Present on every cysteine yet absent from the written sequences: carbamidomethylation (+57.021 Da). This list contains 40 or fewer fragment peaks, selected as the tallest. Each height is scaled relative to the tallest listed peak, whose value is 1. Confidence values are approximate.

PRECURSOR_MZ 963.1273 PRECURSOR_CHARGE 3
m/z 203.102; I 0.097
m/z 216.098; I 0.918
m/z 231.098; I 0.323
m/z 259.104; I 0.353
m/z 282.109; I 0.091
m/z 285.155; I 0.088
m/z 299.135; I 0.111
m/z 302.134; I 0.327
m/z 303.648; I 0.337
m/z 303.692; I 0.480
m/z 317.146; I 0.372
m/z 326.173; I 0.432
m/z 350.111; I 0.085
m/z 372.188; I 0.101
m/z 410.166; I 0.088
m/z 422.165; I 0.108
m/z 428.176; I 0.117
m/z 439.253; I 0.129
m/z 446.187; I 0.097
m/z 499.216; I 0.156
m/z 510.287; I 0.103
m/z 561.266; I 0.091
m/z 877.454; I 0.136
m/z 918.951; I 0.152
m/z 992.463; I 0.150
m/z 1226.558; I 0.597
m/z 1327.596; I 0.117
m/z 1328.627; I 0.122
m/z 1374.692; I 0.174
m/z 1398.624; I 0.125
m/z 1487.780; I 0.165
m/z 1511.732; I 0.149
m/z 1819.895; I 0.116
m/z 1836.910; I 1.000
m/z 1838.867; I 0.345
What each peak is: 350.111 y3+, 992.463 y8+, 1226.558 y10+, 1327.596 y11+, 1511.732 y13+, 1836.910 y16+, 918.951 y16++, 216.098 b2+, 317.146 b3+, 446.187 b4+, 1819.895 y16-NH3+, 299.135 b3-H2O+, 428.176 b4-H2O+, 499.216 b5-H2O+, 203.102 TE-CO internal, 231.098 TE internal, 259.104 SNG internal, 285.155 NGI internal, 302.134 TEA internal, 326.173 PVE internal, 372.188 SNGI internal, 422.165 YSNG internal, 439.253 IPVE internal, 510.287 PVELA internal
Candidate: SQTEAYSNGIPVELATPHKSWQIGNC
Est. probability: 90%
Runners-up: none
Monoisotopic mass: 2886.3607 Da
Error: -0.2 ppm
Bonds covered: 9 of 25
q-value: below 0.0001
From protein: MBL fold metallo-hydrolase (IGS65_006335, A0AAX1K0V8)
Residues: 233-258
Protein's organism: Streptococcus mutans
Precursor neutral mass: 2886.360 Da

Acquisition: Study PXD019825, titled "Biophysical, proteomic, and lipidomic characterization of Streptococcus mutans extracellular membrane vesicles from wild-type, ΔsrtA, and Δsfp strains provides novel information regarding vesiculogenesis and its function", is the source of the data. Sample species: Streptococcus mutans serotype C. Peptides were generated by digestion with trypsin. For these measurements the instrument was Q Exactive HF.